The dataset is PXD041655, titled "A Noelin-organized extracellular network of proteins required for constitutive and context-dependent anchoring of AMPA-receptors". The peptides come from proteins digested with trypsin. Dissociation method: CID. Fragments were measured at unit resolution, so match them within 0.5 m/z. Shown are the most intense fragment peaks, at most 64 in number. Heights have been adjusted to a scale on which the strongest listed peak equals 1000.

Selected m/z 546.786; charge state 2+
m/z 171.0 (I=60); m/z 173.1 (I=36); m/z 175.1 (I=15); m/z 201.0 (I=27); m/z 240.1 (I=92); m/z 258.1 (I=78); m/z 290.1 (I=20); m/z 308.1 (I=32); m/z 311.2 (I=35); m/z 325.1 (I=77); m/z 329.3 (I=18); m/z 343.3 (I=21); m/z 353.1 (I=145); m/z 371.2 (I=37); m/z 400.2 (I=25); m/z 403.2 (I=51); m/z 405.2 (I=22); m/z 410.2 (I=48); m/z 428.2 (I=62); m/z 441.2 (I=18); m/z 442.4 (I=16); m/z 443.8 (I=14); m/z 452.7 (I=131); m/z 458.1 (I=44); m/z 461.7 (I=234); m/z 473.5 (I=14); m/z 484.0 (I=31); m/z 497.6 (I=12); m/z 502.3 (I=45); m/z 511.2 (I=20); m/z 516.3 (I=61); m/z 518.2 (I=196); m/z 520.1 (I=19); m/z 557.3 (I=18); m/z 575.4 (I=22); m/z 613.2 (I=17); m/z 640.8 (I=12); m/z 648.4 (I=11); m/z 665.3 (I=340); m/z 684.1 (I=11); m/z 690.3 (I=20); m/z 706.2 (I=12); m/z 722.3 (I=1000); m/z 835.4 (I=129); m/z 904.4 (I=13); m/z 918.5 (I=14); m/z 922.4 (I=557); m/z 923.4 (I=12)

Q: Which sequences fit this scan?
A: AVSLGFDLDR, probability 99%

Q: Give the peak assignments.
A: 171.0: b(2), 175.1: y(1), 240.1: b(3)-H2O, 258.1: b(3), 290.1: y(2), 343.3: a(4), 353.1: b(4)-H2O, 371.2: b(4), 400.2: a(5), 403.2: y(3), 410.2: b(5)-H2O, 428.2: b(5), 452.7: y(8)-H2O^2, 461.7: y(8)^2, 511.2: y(9)^2, 518.2: y(4), 557.3: b(6)-H2O, 575.4: b(6), 665.3: y(5), 690.3: b(7), 722.3: y(6), 835.4: y(7), 922.4: y(8), 923.4: y(8) 13C

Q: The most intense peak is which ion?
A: The signal at m/z 722.3 is annotated y(6): the last 6 residues (GFDLDR), charge 1+.

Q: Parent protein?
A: Protein-serine O-palmitoleoyltransferase porcupine (Porcn, Q9JJJ7, Mus musculus), residues 134 to 143 (not unique: other genes encoding it, 1).

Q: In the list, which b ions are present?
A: b2, b3, b4, b5, b6 and b7.

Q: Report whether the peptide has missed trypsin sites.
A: None.